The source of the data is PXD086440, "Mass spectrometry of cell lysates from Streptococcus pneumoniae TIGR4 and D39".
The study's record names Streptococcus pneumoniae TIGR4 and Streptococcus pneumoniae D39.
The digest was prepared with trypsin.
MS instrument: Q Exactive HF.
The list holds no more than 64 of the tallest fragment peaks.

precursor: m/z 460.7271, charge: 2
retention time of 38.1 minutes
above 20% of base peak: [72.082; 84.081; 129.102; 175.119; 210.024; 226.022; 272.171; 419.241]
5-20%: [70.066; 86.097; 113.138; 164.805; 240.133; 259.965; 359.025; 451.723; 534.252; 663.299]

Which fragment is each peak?
immonium P: 70.07
immonium K-17: 84.08
y1: 175.12
b2-18: 240.13
y2: 272.17
y3: 419.24
prec-18(2+): 451.72
y5: 663.30

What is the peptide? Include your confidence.
EKEDFPR
Confidence: 99%
Other possibilities: none

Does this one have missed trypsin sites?
1 skipped, after K2.